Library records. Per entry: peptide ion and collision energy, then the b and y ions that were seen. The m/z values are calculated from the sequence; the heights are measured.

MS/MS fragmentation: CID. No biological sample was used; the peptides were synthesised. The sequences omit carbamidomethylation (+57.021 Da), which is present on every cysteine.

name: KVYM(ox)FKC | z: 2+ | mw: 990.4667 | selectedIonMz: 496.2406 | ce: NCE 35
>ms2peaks
179.048;69.3 = y1,
228.171;10.7 = b2,
307.143;10.7 = y2,
382.659;5.3 = y5++,
391.234;8.0 = b3,
407.220;6.7 = b6++,
432.193;2.7 = y6++,
454.212;18.7 = y3,
538.269;8.0 = b4,
601.247;14.7 = y4,
685.338;21.3 = b5,
764.311;76.0 = y5,
813.433;100.0 = b6,
863.379;50.7 = y6

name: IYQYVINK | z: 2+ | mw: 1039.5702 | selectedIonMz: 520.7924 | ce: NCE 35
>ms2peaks
261.156;8.0 = y2,
277.155;30.0 = b2,
374.240;18.0 = y3,
382.719;6.0 = y6++,
405.213;18.0 = b3,
464.250;6.0 = y7++,
473.308;9.0 = y4,
568.277;4.0 = b4,
636.372;45.0 = y5,
667.345;11.0 = b5,
764.430;100.0 = y6,
780.429;8.0 = b6,
894.472;3.0 = b7,
927.493;10.0 = y7

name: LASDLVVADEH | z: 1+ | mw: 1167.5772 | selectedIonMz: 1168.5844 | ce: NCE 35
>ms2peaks
387.187;7.0 = b4,
400.146;12.0 = y3,
471.183;77.0 = y4,
500.271;16.0 = b5,
570.252;100.0 = y5,
599.340;36.0 = b6,
669.320;33.0 = y6,
698.408;48.0 = b7,
769.445;40.0 = b8,
782.404;71.0 = y7,
884.472;75.0 = b9,
897.431;21.0 = y8,
984.463;60.0 = y9,
1013.515;87.0 = b10,
1055.500;12.0 = y10

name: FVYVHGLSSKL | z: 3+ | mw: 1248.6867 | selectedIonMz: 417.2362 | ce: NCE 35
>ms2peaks
247.144;10.0 = b2,
323.671;2.0 = b5++,
352.182;2.0 = b6++,
371.216;5.0 = y7++,
408.724;9.0 = b7++,
434.261;1.0 = y4,
502.282;100.0 = y9++,
551.816;13.0 = y10++,
559.803;4.0 = b10++,
604.366;2.0 = y6

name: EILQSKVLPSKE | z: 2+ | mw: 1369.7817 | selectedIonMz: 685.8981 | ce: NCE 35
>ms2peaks
243.134;8.0 = b2,
276.155;13.0 = y2,
356.218;4.0 = b3,
363.187;6.0 = y3,
399.740;2.0 = b7++,
400.747;4.0 = y7++,
444.263;3.0 = y8++,
456.282;2.0 = b8++,
460.240;96.0 = y4,
484.277;7.0 = b4,
508.293;5.0 = y9++,
548.324;2.0 = b10++,
564.835;55.0 = y10++,
571.309;7.0 = b5,
573.324;33.0 = y5,
612.372;24.0 = b11++,
621.377;32.0 = y11++,
672.393;9.0 = y6,
699.404;5.0 = b6,
798.472;23.0 = b7,
800.488;13.0 = y7,
887.520;39.0 = y8,
911.556;100.0 = b8,
1008.609;6.0 = b9,
1015.578;18.0 = y9,
1095.641;11.0 = b10,
1128.662;20.0 = y10,
1223.736;2.0 = b11

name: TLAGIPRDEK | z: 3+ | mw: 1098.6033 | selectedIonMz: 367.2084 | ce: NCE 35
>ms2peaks
215.139;14.0 = b2,
276.155;5.0 = y2,
407.725;4.0 = y7++,
412.735;4.0 = b8++,
443.243;100.0 = y8++,
499.785;5.0 = y9++

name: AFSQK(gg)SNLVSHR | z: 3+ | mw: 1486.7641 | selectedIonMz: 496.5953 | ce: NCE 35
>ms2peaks
175.119;2.0 = y1,
219.113;9.0 = b2,
249.643;2.0 = y4++,
306.145;5.0 = b3,
312.178;3.0 = y2,
363.206;2.0 = y6++,
399.210;26.0 = y3,
406.722;5.0 = y7++,
434.203;1.0 = b4,
498.278;2.0 = y4,
527.791;8.0 = y8++,
545.288;3.0 = b9++,
588.804;2.0 = b10++,
591.821;10.0 = y9++,
611.362;4.0 = y5,
635.337;100.0 = y10++,
676.341;2.0 = b5,
708.871;6.0 = y11++,
725.405;1.0 = y6,
812.437;1.0 = y7,
877.416;1.0 = b7,
990.500;1.0 = b8

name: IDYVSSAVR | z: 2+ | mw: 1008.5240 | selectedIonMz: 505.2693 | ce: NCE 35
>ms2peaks
175.119;7.0 = y1,
229.118;27.0 = b2,
274.187;6.0 = y2,
345.224;7.0 = y3,
391.214;13.0 = y7++,
392.182;30.0 = b3,
432.257;19.0 = y4,
491.250;34.0 = b4,
519.289;100.0 = y5,
578.282;6.0 = b5,
618.357;36.0 = y6,
665.314;3.0 = b6,
736.351;4.0 = b7,
781.420;80.0 = y7,
835.420;8.0 = b8,
896.447;10.0 = y8

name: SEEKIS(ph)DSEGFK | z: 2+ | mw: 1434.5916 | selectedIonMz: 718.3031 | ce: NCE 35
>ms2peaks
217.082;17.0 = b2,
294.181;7.0 = y2,
341.656;3.0 = y6++,
346.124;17.0 = b3,
351.203;22.0 = y3,
377.655;7.0 = b6++,
435.168;3.0 = b7++,
474.219;29.0 = b4,
478.684;1.0 = b8++,
480.245;18.0 = y4,
481.697;5.0 = y8++,
543.205;8.0 = b9++,
545.744;14.0 = y9++,
567.277;100.0 = y5,
571.716;14.0 = b10++,
587.304;96.0 = b5,
610.266;65.0 = y10++,
645.250;22.0 = b11++,
674.787;91.0 = y11++,
682.304;83.0 = y6,
754.302;8.0 = b6,
849.303;82.0 = y7,
869.329;33.0 = b7,
956.361;2.0 = b8,
962.387;27.0 = y8,
1090.482;18.0 = y9,
1142.425;5.0 = b10,
1289.493;14.0 = b11